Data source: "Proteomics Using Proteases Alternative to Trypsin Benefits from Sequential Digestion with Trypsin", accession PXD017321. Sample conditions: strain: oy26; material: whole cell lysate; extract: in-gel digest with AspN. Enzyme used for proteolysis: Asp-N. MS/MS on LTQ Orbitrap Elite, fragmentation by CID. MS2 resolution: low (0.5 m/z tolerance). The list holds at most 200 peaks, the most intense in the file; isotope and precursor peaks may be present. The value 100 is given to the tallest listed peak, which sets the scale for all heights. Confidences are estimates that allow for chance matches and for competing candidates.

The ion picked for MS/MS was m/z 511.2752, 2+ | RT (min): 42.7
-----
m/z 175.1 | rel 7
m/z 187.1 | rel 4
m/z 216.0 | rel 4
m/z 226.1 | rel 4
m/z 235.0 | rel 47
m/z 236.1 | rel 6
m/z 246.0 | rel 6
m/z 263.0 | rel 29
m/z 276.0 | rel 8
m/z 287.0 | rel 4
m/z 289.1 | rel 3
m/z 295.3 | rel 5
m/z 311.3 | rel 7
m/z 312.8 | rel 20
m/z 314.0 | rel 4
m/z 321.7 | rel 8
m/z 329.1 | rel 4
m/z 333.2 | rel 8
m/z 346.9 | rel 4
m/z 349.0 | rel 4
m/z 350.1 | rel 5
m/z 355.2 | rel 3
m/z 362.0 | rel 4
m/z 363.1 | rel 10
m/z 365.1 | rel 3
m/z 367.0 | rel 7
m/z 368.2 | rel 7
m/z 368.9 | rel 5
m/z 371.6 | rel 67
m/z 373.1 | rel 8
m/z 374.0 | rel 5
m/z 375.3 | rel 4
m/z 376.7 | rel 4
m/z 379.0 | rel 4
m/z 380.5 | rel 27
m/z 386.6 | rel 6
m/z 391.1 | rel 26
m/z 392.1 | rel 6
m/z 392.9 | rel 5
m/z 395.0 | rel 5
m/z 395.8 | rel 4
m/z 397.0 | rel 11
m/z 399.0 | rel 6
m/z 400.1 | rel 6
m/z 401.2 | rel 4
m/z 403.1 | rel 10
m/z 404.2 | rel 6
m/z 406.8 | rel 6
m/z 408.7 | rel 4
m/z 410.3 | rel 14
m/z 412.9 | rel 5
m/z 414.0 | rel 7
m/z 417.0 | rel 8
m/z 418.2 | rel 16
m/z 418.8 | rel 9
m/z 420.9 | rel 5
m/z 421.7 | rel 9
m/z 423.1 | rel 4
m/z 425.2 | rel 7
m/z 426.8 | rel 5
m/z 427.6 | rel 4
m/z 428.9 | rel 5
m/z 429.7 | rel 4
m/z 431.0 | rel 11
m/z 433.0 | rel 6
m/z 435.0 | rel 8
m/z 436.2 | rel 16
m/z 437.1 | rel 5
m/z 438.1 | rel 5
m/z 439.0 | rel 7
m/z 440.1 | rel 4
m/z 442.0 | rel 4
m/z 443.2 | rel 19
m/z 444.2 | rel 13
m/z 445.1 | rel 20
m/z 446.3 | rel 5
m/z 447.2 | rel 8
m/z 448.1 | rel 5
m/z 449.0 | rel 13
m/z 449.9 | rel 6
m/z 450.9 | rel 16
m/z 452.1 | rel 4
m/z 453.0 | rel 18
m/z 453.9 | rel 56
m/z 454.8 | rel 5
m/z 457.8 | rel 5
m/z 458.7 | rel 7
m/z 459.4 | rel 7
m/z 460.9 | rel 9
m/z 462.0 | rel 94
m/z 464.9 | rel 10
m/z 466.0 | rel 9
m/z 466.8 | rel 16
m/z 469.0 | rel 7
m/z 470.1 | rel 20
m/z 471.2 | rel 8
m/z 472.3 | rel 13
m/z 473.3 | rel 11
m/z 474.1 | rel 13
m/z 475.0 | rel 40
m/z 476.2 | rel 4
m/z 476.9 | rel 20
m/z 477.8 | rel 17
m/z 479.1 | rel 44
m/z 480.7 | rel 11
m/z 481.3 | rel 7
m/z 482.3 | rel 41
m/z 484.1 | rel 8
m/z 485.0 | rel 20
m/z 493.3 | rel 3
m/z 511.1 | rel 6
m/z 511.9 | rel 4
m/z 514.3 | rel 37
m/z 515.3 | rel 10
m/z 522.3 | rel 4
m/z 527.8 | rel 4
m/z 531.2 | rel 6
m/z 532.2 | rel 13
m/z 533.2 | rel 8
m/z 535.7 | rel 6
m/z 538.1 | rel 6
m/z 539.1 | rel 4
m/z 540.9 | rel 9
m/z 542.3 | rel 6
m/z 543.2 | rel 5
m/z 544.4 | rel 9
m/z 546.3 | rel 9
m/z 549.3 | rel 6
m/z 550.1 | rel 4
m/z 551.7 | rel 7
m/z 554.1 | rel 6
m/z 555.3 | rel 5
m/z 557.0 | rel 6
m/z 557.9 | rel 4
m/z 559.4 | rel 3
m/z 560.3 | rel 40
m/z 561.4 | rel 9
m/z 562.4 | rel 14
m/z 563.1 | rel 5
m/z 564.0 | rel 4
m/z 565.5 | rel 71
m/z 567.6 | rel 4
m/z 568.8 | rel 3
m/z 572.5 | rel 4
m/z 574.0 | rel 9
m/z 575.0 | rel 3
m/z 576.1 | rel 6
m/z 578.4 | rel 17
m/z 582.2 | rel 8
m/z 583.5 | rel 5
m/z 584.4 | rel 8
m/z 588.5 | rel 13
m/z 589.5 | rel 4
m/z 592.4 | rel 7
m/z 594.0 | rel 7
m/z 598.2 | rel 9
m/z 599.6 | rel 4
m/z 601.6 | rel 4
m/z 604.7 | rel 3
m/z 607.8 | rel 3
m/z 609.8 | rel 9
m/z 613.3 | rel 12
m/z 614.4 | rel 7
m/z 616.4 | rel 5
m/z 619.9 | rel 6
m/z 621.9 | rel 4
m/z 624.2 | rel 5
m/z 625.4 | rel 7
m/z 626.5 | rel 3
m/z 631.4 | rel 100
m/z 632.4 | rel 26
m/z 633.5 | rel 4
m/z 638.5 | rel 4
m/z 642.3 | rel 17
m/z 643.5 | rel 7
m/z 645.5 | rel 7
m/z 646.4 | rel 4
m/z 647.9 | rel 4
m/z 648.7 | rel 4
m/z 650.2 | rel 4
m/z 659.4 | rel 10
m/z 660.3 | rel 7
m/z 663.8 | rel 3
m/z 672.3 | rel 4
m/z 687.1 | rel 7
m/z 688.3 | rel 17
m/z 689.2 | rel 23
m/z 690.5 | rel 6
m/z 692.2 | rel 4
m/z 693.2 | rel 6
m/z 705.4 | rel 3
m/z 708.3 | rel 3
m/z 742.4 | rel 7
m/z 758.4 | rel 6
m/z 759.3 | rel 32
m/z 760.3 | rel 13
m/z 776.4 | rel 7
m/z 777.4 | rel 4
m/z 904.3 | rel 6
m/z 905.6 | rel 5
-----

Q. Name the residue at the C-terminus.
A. That is valine (V).

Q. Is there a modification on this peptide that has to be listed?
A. No, none.

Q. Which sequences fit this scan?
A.
#1 DFQAARSKV: high, 99%

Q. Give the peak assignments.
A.
m/z 235.0: a_2
m/z 263.0: b_2
m/z 333.2: y_3
m/z 363.1: a_3
m/z 373.1: b_3-H2O
m/z 391.1: b_3
m/z 392.1: b_3 M+1
m/z 445.1: b_4-NH3
m/z 446.3: b_4-NH3 M+1
m/z 453.9: y_8(2+)
m/z 560.3: y_5
m/z 561.4: y_5 M+1
m/z 613.3: y_6-H2O
m/z 631.4: y_6
m/z 632.4: y_6 M+1
m/z 689.2: b_6
m/z 759.3: y_7
m/z 760.3: y_7 M+1

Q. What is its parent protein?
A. Tryptophan--tRNA ligase, cytoplasmic (wrs1, Q09692), residues 370 to 378.

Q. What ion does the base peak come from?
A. The peak at m/z 631.4 belongs to y_6, i.e. the last 6 residues (AARSKV), charge 1+.

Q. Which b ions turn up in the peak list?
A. b2, b3 and b6.

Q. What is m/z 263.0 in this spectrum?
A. m/z 263.0, ion b_2, the first 2 residues (DF), charge 1+.